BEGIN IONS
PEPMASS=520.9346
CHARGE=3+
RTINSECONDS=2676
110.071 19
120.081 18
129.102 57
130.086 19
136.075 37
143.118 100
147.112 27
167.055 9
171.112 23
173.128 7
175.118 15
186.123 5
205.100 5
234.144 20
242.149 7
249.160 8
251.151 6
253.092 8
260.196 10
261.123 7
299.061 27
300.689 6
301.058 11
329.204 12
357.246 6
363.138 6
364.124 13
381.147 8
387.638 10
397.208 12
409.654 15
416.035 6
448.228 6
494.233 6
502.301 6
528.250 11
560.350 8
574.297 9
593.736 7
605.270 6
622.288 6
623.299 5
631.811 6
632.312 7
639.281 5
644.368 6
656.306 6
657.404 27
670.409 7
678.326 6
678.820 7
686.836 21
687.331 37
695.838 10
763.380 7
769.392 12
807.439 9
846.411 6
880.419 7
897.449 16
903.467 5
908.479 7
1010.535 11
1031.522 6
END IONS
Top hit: AVQDHIQLQMYSK
Certainty: near certain, 99%
Monoisotopic mass: 1559.7766 Da | Mass error: +3.4 ppm | Backbone bonds with an ion: 11 of 12 | Protein: Elongation factor Tu (100121273, A0A7M7H1V9) | Taxon: Nasonia vitripennis | Precursor neutral mass: 1559.782 Da
Ion assignments: y1 at 147.112, y2 at 234.144, y3 at 397.208, y4 at 528.250, y5 at 656.306, y6 at 769.392, y7 at 897.449, y8 at 1010.535, y9++ at 574.297, y10++ at 631.811, y11++ at 695.838, b2 at 171.112, y1-H2O at 129.102, y1-NH3 at 130.086, y5-NH3 at 639.281, y7-NH3 at 880.419, y10-NH3++ at 623.299, y11-H2O++ at 686.836, y11-NH3++ at 687.331, a2 at 143.118, int(IQ) at 242.149, int(HI) at 251.151, int(DH) at 253.092, int(QDHI) at 494.233, imm. H at 110.071, imm. Y at 136.075, y10++ 13C at 632.312

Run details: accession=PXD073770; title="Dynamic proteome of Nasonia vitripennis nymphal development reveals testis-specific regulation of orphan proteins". This sample is of Nasonia vitripennis origin. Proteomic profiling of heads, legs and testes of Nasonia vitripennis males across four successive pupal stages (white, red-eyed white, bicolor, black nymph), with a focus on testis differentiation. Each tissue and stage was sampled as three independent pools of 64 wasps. Digested with trypsin. Measured on Q Exactive HF.